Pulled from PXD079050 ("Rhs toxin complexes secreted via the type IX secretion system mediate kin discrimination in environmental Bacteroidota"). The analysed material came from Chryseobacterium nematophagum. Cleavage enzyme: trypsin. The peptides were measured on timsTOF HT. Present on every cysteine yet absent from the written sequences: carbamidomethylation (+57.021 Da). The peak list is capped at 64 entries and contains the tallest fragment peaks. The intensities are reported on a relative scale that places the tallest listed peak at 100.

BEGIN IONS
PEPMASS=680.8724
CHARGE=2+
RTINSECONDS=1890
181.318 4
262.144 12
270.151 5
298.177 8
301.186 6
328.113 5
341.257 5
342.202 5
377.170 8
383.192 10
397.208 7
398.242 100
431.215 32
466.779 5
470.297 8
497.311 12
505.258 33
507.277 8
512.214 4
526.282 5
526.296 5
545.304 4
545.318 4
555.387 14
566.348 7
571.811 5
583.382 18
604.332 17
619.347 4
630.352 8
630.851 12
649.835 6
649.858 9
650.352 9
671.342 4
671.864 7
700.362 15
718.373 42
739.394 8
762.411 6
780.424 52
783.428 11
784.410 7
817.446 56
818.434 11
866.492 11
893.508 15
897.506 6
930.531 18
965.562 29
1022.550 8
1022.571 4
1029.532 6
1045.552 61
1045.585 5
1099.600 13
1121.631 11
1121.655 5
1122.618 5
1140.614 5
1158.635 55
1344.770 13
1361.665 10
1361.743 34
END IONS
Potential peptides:
1) TTIDLVNVKDDK (0.99)
PTMs: none
Formula: C58H101N15O22
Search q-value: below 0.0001
Measured neutral mass: 1359.730 Da
Ion assignments:
y2	262.14
y3	377.17
y4	505.26
y5	604.33
y6	718.37
y7	817.45
y8	930.53
y9	1045.55
y10	1158.64
y11²⁺	630.35
b4	431.22
b10	1099.60
y6-H2O	700.36
y10-H2O	1140.61
b3-H2O	298.18
b5-H2O	526.28
b7-H2O	739.39
precursor-H2O²⁺	671.86
IDL internal	342.20
y11²⁺ iso1	630.85